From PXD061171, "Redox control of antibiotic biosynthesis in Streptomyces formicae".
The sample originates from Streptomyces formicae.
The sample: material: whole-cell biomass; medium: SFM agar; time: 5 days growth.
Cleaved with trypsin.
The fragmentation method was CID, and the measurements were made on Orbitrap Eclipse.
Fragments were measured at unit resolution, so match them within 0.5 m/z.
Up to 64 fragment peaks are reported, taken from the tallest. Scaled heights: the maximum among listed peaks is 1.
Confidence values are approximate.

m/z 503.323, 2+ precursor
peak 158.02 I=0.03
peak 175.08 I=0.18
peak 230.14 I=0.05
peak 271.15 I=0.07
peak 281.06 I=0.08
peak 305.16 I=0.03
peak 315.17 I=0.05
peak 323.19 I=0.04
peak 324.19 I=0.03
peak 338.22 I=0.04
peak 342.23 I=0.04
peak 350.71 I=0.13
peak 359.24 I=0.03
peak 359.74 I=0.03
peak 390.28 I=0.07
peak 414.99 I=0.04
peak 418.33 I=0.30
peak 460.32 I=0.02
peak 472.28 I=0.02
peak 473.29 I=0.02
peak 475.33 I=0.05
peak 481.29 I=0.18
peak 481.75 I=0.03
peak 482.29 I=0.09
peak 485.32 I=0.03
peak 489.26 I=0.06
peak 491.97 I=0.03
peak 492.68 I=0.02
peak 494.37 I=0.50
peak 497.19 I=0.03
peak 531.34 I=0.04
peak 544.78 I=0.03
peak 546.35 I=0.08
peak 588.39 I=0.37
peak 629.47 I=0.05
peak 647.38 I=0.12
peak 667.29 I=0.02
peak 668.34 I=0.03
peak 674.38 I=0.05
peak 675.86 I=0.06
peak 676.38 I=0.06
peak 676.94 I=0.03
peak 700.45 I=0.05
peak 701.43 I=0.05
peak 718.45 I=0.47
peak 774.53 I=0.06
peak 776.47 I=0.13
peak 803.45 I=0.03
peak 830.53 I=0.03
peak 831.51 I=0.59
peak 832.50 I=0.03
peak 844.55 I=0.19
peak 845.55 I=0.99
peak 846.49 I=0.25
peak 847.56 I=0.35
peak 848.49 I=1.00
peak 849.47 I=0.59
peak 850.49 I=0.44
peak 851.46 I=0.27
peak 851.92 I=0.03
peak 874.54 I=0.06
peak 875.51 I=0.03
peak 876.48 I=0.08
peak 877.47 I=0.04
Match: [TMTpro]-IGATALR, almost certain, 99%
Molecular formula: C38[13C]7H81N11[15N]2O12
Calculated monoisotopic mass: 1004.6303 Da
Intensity explained: 34%
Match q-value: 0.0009
Residues whose order the peaks leave open: none
Ions assigned: 175.08 is y1; 359.24 is y3; 460.32 is y4; 531.34 is y5; 588.39 is y6; 418.33 is b1; 475.33 is b2; 546.35 is b3; 647.38 is b4; 718.45 is b5; 831.51 is b6; 271.15 is y2-NH3; 342.23 is y3-NH3; 629.47 is b4-H2O; 700.45 is b5-H2O; 390.28 is a1; 494.37 is precursor-H2O++; 832.50 is b6 M+1